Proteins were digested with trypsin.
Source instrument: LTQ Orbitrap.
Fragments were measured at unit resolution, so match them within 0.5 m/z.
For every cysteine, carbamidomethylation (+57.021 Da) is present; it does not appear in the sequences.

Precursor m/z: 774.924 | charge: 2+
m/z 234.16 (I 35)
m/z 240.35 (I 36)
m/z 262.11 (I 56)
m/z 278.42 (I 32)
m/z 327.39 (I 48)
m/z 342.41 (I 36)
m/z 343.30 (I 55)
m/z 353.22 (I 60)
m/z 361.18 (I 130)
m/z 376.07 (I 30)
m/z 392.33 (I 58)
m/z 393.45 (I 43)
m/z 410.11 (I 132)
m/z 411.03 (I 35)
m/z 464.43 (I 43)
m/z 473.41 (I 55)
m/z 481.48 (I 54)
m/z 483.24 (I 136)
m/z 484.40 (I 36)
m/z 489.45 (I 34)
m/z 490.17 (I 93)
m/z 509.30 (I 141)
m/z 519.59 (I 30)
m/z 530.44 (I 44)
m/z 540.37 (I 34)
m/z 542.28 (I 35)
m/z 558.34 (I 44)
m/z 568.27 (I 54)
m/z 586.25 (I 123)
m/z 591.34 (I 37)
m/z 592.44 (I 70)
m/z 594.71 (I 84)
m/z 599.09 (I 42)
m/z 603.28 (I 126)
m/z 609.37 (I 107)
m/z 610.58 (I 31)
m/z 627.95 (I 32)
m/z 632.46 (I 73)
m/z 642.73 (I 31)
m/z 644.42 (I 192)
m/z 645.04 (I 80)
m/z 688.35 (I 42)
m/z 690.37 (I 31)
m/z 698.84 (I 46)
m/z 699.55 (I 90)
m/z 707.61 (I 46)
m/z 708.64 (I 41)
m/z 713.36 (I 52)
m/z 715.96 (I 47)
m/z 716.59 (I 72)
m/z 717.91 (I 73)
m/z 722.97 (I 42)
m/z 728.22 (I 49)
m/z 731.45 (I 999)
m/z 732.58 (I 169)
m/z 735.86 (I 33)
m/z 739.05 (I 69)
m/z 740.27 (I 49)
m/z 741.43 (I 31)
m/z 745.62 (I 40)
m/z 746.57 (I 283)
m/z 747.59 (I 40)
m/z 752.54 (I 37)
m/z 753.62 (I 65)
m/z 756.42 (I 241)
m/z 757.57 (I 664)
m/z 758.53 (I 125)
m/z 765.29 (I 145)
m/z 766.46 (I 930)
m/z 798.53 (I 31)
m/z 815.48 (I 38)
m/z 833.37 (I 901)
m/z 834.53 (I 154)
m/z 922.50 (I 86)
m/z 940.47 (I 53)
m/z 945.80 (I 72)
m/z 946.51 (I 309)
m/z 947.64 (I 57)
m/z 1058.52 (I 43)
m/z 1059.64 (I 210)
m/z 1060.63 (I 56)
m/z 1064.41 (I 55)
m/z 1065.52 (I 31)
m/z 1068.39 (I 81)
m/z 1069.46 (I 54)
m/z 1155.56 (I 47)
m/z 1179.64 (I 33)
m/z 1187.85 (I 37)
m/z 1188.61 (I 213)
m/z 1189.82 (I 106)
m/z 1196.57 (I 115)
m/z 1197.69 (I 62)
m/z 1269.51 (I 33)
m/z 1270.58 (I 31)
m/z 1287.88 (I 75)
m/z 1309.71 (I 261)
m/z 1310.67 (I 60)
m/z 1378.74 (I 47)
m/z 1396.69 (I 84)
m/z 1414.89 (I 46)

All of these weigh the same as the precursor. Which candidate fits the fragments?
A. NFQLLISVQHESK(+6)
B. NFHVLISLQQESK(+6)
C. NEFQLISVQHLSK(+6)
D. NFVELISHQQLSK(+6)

Candidate D.

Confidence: 0.99
Peaks accounted for: 234.16 = a2; 262.11 = b2; 353.22 = y3; 361.18 = b3; 490.17 = b4; 586.25 = b5-NH3; 591.34 = y5-H2O; 594.71 = y10++; 603.28 = b5; 609.37 = y5; 644.42 = y11++; 688.35 = a6; 717.91 = y12++; 746.57 = y6; 747.59 = y6 isotope; 815.48 = y7-H2O; 833.37 = y7; 834.53 = y7 isotope; 922.50 = b8-H2O; 940.47 = b8; 946.51 = y8; 947.64 = y8 isotope; 1059.64 = y9; 1060.63 = y9 isotope; 1068.39 = b9; 1069.46 = b9 isotope; 1179.64 = b10-NH3; 1188.61 = y10; 1196.57 = b10; 1197.69 = b10 isotope; 1309.71 = b11; 1310.67 = b11 isotope; 1378.74 = b12-H2O; 1396.69 = b12